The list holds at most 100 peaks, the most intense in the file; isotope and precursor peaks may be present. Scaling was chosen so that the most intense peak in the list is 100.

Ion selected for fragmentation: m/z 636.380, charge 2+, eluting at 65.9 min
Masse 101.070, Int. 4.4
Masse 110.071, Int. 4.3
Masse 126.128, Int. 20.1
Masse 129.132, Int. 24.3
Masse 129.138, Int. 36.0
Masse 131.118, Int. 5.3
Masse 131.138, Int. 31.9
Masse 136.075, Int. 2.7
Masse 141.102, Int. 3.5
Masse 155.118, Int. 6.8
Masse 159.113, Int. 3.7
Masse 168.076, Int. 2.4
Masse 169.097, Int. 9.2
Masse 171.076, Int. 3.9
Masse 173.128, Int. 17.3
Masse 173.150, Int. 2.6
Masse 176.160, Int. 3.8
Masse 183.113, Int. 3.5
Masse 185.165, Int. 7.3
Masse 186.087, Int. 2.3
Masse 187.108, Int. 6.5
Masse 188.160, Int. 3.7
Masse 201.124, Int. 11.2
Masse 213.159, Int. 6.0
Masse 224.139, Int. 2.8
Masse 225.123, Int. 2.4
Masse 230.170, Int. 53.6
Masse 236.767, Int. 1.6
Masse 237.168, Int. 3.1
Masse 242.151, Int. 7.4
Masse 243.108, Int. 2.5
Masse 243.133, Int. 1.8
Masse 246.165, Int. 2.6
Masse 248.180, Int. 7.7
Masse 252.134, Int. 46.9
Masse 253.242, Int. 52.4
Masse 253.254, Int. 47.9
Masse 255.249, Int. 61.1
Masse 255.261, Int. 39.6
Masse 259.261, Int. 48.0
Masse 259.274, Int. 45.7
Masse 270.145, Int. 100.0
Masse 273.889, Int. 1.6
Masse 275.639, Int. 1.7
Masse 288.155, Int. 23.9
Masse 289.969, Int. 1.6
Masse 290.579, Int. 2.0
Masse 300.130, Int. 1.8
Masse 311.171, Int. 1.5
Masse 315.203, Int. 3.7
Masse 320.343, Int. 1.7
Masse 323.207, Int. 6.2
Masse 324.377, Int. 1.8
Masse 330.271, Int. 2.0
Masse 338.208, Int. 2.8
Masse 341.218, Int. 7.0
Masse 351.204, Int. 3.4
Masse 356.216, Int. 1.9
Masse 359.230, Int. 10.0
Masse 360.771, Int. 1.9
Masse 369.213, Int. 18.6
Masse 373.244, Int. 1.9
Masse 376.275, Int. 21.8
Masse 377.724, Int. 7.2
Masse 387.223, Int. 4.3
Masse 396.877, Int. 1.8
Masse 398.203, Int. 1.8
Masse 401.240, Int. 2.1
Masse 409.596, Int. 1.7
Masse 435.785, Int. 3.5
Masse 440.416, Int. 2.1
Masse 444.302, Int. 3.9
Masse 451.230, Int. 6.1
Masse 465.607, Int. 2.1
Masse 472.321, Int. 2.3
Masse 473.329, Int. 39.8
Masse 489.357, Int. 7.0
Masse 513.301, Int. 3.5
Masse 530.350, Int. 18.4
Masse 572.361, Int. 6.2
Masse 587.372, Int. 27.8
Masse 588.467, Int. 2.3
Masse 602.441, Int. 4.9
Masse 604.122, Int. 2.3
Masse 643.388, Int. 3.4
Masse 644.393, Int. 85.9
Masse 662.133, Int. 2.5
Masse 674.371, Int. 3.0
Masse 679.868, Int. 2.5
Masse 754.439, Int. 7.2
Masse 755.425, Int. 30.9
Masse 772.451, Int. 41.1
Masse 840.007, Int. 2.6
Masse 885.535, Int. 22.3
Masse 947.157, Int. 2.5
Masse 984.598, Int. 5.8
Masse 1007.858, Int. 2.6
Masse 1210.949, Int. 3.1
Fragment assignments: 101.070: imm(Q), 126.128: reporter ion, 129.132: reporter ion, 129.138: reporter ion, 131.138: reporter ion, 159.113: a2, 169.097: b2-H2O, 173.128: int(TV-CO), 183.113: int(TV-H2O), 185.165: int(VI-CO), 186.087: int(QG), 187.108: b2, 201.124: int(TV), 213.159: int(VI), 230.170: intact tag, 242.151: int(IQ), 243.108: int(QGG), 270.145: b3-H2O, 288.155: b3, 300.130: int(QGGG), 341.218: int(VIQ), 359.230: a4, 369.213: b4-H2O, 376.275: y1, 387.223: b4, 401.240: int(STVI), 473.329: y2, 530.350: y3, 587.372: y4, 644.393: y5, 755.425: y6-NH3, 772.451: y6, 885.535: y7, 984.598: y8
Likeliest peptide: VSTVIQGGGPK(tmt) [99%]
Modified residues: a TMT 6/10/11-plex tag on K11
Molecular formula: C53[13C]4H99N14[15N]O17
Calculated mass: 1270.7448 Da
Source protein: methylcrotonoyl-CoA carboxylase (MGAL_10B089608, A0A8B6HAN5)
Protein's organism: Mytilus galloprovincialis

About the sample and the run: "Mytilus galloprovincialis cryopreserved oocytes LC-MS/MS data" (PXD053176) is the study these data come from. Sample organism: Mytilus galloprovincialis. Experimental condition: material: oocytes; multiplexed conditions: seawater control, DMSO 1.5 M, ethylene glycol 1.5 M, each cryoprotectant with flash freezing or monitored slow freezing; fraction: 4. The digestion used trypsin. The experiment used LTQ Orbitrap Elite as its mass spectrometer.